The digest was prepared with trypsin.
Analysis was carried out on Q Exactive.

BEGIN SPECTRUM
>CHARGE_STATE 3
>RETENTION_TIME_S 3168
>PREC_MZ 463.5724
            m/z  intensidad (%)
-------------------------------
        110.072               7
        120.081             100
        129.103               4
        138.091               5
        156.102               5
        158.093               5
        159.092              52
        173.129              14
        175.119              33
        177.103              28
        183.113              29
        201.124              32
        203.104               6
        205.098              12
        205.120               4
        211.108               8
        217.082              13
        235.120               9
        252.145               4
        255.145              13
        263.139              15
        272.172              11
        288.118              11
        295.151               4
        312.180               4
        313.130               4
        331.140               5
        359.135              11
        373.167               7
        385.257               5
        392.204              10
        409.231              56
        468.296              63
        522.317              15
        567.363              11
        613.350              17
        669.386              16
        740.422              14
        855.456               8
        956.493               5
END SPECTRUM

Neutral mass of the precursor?
1387.695 Da = 3 × (m/z − 1.00728).

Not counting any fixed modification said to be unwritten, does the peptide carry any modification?
Nope.

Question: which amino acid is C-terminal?
R (arginine).

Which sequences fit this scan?
EVGFTDAFLPHR
ID confidence: near certain

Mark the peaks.
110.072 H immonium
120.081 F immonium
158.093 y1-NH3
175.119 y1
177.103 internal-GF-CO
201.124 a2
205.098 internal-GF
205.120 y3++
211.108 b2-H2O
217.082 internal-TD
235.120 internal-PH
288.118 internal-TDA
295.151 y2-NH3
312.180 y2
392.204 y3-NH3
409.231 y3
522.317 y4
669.386 y5
740.422 y6
855.456 y7
956.493 y8

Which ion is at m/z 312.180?
At m/z 312.180: y2, corresponding to the last 2 residues (HR), charge 1+.